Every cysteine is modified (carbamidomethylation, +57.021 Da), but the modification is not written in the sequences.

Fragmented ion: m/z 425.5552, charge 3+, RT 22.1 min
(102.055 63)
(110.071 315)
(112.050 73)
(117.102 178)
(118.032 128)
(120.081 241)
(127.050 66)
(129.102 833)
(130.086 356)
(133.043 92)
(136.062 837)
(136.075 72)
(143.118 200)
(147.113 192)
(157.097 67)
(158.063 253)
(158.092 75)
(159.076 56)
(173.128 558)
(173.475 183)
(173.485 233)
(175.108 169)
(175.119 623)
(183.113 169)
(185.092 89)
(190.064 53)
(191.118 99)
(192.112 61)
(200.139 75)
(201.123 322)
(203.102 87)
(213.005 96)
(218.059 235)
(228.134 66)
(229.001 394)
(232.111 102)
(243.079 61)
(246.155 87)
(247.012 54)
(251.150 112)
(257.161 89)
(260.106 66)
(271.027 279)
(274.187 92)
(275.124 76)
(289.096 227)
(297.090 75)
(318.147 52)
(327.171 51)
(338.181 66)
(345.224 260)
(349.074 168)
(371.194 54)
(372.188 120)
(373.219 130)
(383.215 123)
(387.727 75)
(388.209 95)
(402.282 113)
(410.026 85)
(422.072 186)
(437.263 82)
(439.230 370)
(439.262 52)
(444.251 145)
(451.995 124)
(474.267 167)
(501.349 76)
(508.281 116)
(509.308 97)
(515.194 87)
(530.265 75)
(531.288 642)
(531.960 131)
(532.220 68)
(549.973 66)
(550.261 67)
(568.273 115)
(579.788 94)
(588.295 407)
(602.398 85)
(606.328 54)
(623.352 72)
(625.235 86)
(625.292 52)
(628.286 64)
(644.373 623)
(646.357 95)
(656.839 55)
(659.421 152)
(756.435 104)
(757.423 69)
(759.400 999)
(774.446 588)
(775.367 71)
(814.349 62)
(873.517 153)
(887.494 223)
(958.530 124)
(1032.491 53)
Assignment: VCGAKDLGEAVR, 99%
Chemical formula: C52H91N17O18S; Monoisotopic mass: 1273.6449 Da; Error: -0.9 ppm; Explained intensity: 31%; Protein: Pyridoxal 5'-phosphate synthase subunit PdxS (pdxS, T0CEH5); Residues: 126-137; Organism: Alicyclobacillus acidoterrestris; Stretches of unproven order: none
Annotated peaks: 102.055 immonium E, 133.043 immonium C(cam), 158.092 y1-NH3, 175.119 y1, 232.111 a2, 257.161 y2-NH3, 260.106 b2, 274.187 y2, 289.096 int CGA, 345.224 y3, 371.194 y7-H2O 2+, 372.188 int GAKD, 444.251 y8 2+, 474.267 y4, 508.281 y10 2+, 531.288 y5, 579.788 y11-NH3 2+, 588.295 y11 2+, 644.373 y6, 759.400 y7, 887.494 y8, 958.530 y9

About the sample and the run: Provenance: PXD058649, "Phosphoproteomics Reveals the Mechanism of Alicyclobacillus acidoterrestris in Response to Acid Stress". Taxon: Alicyclobacillus acidoterrestris. Experimental condition: material: cells; medium: AAM medium. Protein digestion was performed with trypsin. The mass spectrometer used was Q Exactive HF, with HCD as the fragmentation method.